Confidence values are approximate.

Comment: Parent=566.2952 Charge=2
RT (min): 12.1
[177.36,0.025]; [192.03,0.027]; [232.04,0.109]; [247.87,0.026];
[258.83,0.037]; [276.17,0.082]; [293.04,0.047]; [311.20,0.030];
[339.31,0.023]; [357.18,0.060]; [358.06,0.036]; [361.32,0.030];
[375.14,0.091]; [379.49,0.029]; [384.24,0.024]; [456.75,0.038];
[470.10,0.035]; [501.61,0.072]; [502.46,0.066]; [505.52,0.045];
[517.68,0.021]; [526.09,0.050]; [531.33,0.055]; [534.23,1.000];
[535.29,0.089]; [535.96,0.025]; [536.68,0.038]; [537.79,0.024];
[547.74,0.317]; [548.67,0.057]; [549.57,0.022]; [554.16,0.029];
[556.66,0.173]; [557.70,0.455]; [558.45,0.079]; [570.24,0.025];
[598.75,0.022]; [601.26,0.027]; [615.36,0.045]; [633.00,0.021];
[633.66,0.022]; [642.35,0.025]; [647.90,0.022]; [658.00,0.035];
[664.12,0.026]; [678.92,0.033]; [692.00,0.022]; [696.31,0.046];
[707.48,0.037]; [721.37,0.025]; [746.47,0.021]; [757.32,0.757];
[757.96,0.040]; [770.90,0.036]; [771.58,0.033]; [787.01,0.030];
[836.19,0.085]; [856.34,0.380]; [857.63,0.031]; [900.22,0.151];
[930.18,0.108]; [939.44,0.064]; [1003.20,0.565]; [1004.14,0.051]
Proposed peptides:
1) KM[Oxidation]VPEGIEGR (0.99)
Precursor mass error: +0.4 ppm | Intensity explained: 46% | Order not fixed by the main ion series: P4-E5, G6-E8, G9-R10
Fragment matches:
- 232.04: y2
- 531.33: y5
- 757.32: y7
- 856.34: y8
- 1003.20: y9
- 276.17: b2
- 375.14: b3
- 601.26: b5
- 900.22: b8
- 357.18: b3-H2O
- 939.44: b9-H2O
- 557.70: precursor-H2O 2+
- 1004.14: y9 isotope

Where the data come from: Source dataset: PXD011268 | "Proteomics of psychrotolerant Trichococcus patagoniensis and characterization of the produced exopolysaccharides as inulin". Organism(s): Trichococcus patagoniensis. Experimental condition: strain: DSM 18806T; material: cells; treatment: growth at 30 °C; extract: French press lysate, in-gel tryptic digest; fraction: gel slice b. Cleaved with trypsin. Instrument: LTQ Orbitrap, CID. Expect fragment mass errors of up to 0.5 m/z.